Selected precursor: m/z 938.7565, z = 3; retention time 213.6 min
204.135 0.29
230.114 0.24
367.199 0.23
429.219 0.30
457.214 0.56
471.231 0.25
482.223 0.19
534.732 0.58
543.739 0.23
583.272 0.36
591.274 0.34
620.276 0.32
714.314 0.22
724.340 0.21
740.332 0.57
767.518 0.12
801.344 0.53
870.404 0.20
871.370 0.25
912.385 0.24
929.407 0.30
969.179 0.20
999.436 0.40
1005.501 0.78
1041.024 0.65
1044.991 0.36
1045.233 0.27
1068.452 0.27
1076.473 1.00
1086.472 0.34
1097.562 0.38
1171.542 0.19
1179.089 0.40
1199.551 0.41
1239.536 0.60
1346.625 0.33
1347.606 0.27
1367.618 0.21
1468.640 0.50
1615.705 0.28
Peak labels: y_2 +GK (204.14); y_3 +Y (367.20); y_4 +D (482.22); y_5 +T (583.27); y_6 +M (714.31); y_7 +S (801.34); y_8 +Q (929.41); y_9 +F (1076.47); y_10 +Y (1239.54); y_10++ (620.28); y_11 +Q (1367.62); y_12 +T (1468.64); y_13 +F (1615.71); b_4 (471.23); b_7 +GPD (740.33); b_8 +M (871.37); b_9 +Q (999.44); b_10 +S (1086.47); b_10++ (543.74); b_11 +L (1199.55); b_12 +F (1346.63); b_13++ +T (724.34); y_8-NH3 (912.39); b_10-H2O (1068.45); b_10-H2O++ (534.73); b_11-H2O++ (591.27); TQ internal (230.11)
Candidates:
* RQADGPDMQSLFTQYFQSMTDYGK, probability 99%
PTMs: none | Calculated monoisotopic mass: 2813.2425 Da | Explained intensity: 67% | Bonds covered: 17 of 23 | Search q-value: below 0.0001 | Protein: Apolipoprotein A-II (Apoa2, P09813) | Neutral mass: 2813.248 Da

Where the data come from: Sample species: Mus musculus. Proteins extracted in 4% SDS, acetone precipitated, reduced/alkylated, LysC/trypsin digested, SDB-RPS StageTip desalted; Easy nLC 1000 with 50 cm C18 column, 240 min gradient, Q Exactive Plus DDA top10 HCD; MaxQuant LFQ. Enzyme: trypsin. Fragmentation was carried out by HCD.